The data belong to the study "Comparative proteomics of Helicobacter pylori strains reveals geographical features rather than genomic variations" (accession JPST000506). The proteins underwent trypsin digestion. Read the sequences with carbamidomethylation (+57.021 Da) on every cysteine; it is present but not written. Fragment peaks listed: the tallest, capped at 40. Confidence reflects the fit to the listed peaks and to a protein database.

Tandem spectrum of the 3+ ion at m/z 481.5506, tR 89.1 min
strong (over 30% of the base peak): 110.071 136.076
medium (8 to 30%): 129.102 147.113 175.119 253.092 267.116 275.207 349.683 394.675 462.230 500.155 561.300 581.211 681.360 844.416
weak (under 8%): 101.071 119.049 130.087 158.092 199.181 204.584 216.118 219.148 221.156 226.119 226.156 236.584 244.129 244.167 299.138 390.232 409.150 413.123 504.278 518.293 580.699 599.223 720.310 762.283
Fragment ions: 147.113 = y1 +K; 275.207 = y2 +K; 390.232 = y3 +D; 518.293 = y4 +Q; 681.360 = y5 +Y; 844.416 = y6 +Y; 253.092 = b2 +HD; 413.123 = b3 +C; 500.155 = b4 +S; 599.223 = b5 +V; 762.283 = b6 +Y; 129.102 = y1-H2O; 130.087 = y1-NH3; 581.211 = b5-H2O; 244.129 = internal DK; 101.071 = Imm-Q; 110.071 = Imm-H; 136.076 = Imm-Y
Match: HDCSVYYQDKK (secure)
Modifications: only the fixed ones; Calculated mass: 1441.6296 Da; Explained intensity: 66%; Backbone bonds with an ion: 9 of 10; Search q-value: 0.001; From protein: 3',5'-cyclic-nucleotide phosphodiesterase (HP_1042, O25683); Neutral mass: 1441.630 Da; Residues the ladder does not order: H1-D2